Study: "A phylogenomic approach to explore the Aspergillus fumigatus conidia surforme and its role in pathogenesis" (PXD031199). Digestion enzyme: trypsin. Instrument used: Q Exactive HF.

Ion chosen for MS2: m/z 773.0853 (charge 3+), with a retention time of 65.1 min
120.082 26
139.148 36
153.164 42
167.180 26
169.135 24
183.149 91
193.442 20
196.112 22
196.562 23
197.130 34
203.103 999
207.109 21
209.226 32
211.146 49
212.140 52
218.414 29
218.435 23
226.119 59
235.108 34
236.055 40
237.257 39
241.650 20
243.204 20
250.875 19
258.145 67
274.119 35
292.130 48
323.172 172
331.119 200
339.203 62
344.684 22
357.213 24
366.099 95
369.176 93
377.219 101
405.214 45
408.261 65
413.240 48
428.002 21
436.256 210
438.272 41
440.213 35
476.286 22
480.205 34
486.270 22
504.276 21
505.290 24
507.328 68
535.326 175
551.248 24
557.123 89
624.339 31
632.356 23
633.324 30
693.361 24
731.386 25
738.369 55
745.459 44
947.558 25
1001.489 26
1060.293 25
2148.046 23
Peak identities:
m/z 203.103: y2
m/z 413.240: y4
m/z 947.558: y9
m/z 235.108: b2
m/z 292.130: b3
m/z 405.214: b4
m/z 633.324: b6
m/z 1001.489: b10
m/z 274.119: b3-H2O
m/z 486.270: b5-H2O
m/z 377.219: a4
m/z 258.145: int. SGL
m/z 323.172: int. PPQ
m/z 339.203: int. PQL
m/z 357.213: int. SGLV
m/z 369.176: int. PVGD
m/z 436.256: int. PPQL
m/z 438.272: int. PQLV
m/z 440.213: int. PVGDA
m/z 535.326: int. PPQLV
m/z 120.082: Imm-F
Sequence: FSGLVEPVGDALANPPQLVPLPS [good]
Mods: none
Chemical formula: C107H169N25O32
Theoretical neutral mass: 2316.2365 Da
Precursor error: -1.1 ppm
Share of listed intensity explained: 58%
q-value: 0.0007
Precursor neutral mass: 2316.234 Da
Residues the ladder does not order: F1-S2, V5-E6, P7-D10, A11-N14, P15-V19, P20-L21, P22-S23